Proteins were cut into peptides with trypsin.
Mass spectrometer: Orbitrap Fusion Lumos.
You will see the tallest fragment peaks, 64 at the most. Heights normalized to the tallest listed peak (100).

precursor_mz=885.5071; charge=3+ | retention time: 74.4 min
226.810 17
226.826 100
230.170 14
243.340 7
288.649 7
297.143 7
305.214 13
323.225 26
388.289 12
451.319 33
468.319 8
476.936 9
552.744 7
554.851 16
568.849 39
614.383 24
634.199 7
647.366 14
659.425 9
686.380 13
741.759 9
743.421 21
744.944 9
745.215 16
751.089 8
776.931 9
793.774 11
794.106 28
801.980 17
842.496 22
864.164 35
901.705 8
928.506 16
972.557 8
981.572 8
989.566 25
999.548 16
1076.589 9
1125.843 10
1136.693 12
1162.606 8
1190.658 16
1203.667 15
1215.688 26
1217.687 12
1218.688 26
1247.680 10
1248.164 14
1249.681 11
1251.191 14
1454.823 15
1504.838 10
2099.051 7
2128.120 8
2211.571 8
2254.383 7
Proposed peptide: [+304.2071]-DNIGK[+304.2071]PM[+15.9949]ATLFVEYK[+304.2071]
Confidence: 0.99
Formula: C103[13C]21H199N21[15N]6O33S
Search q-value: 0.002
Precursor neutral mass: 2653.499 Da
Residues whose order the peaks leave open: D1-I3, G4-K5, P6-T9
Identified fragments: 305.214 -> intact tag, 451.319 -> y1, 568.849 -> b5 2+, 614.383 -> y2, 647.366 -> b3, 686.380 -> b4-H2O, 743.421 -> y3, 776.931 -> b9 2+, 842.496 -> y4, 989.566 -> y5, 1136.693 -> b5, 1454.823 -> y10-CH4SO